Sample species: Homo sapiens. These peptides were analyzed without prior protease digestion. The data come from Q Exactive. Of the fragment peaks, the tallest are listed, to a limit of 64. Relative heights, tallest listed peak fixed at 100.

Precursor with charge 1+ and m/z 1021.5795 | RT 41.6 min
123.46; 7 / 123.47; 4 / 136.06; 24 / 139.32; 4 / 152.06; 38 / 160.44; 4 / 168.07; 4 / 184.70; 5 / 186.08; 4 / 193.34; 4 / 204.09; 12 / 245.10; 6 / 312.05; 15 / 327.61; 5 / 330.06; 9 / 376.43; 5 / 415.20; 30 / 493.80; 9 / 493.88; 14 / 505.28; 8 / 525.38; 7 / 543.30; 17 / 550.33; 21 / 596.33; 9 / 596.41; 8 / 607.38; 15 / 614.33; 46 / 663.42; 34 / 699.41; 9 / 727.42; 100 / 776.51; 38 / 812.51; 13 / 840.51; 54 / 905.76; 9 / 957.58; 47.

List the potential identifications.
  M[Oxidation]PAVKAIIY, 0.99

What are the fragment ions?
{"b7": 727.42, "b8": 840.51, "precursor-CH4SO": 957.58, "b6": 614.33, "b8-CH4SO": 776.51, "b7-CH4SO": 663.42, "b4": 415.20, "b6-CH4SO": 550.33, "b5": 543.30, "y5": 607.38, "b6-H2O": 596.33, "b2": 245.10}